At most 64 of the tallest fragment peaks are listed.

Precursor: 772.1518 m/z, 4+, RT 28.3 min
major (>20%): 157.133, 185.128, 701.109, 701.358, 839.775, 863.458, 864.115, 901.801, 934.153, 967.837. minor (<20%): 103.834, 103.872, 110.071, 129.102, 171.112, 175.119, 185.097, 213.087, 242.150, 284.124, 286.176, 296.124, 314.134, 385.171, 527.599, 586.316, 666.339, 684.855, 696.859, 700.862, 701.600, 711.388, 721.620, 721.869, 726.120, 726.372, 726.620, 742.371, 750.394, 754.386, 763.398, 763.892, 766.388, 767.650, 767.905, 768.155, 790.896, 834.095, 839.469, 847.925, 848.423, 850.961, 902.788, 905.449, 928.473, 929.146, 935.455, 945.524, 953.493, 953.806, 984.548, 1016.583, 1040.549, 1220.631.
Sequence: ALTPDAPVLRGTAQNPDVYFQGRETVNR, probability 90%
Formula: C134H213N41O43; Calculated mass: 3084.5741 Da; Mass error: +1.3 ppm; Share of listed intensity explained: 72%; Bonds covered: 11 of 27; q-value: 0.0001; Protein: Pyruvate flavodoxin/ferredoxin oxidoreductase domain protein (Amuc_0799, B2UQ98); Position in protein: 211-238; Species: Akkermansia muciniphila; Measured neutral mass: 3084.578 Da; Stretches of unproven order: A1-L2, V8-Q14, V18-N27
Fragment matches: y(1) at 175.119, y(11)^2+ at 684.855, y(12)^2+ at 742.371, y(13)^2+ at 790.896, y(13)^3+ at 527.599, y(14)^2+ at 847.925, y(22)^3+ at 839.775, y(23)^3+ at 863.458, y(24)^3+ at 901.801, y(25)^3+ at 934.153, y(25)^4+ at 700.862, y(26)^3+ at 967.837, y(26)^4+ at 726.120, b(2) at 185.128, b(3) at 286.176, b(7) at 666.339, b(10)-H2O at 1016.583, a(2) at 157.133, precursor-H2O^4+ at 767.650, precursor-NH3^4+ at 767.905, internal PD at 213.087, internal PDA at 284.124, internal TPD-H2O at 296.124, internal TPD at 314.134, internal TPDA at 385.171, y(25)^4+ isotope at 701.109, y(25)^4+ 2nd isotope at 701.358, y(26)^4+ isotope at 726.372, y(26)^4+ 2nd isotope at 726.620, precursor-NH3^4+ isotope at 768.155, y(14)^2+ isotope at 848.423

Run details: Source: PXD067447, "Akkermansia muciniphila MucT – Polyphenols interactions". Sample origin: Akkermansia muciniphila ATCC BAA-835. Sample details: strain: MucT (ATCC BAA-835); material: cells; medium: basal medium; treatment: vehicle control; time: 21 h. The protease here was trypsin. Setup: Orbitrap Exploris 480, HCD.